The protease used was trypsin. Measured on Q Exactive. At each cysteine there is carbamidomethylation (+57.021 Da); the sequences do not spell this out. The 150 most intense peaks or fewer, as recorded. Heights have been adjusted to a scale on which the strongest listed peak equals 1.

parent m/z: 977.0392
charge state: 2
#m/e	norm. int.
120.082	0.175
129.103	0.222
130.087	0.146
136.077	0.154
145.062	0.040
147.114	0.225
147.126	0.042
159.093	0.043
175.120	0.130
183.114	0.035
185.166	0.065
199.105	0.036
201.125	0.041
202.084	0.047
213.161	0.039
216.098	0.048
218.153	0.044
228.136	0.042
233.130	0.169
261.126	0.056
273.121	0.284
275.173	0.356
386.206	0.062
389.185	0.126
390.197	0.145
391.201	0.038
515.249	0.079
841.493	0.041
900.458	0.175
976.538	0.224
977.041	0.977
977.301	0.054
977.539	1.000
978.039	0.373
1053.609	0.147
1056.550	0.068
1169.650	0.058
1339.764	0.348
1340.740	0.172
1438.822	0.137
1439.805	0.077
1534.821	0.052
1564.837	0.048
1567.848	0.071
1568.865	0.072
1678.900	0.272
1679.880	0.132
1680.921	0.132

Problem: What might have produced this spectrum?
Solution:
* SGQLEVGILRPNWLDGAK (confidence 0.99)

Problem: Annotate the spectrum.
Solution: y1-H2O 129.103; y1-NH3 130.087; b2 145.062; y1 147.114; immonium W 159.093; y2-NH3 201.125; y2 218.153; b3 273.121; y3 275.173; b4 386.206; y4 390.197; y4 isotope 391.201; b5 515.249; y8 900.458; prec²⁺ 977.041; prec²⁺ isotope 977.539; prec²⁺ 2nd isotope 978.039; b10 1053.609; y9 1056.550; y10 1169.650; y12 1339.764; y13 1438.822; y14 1567.848; b15 1678.900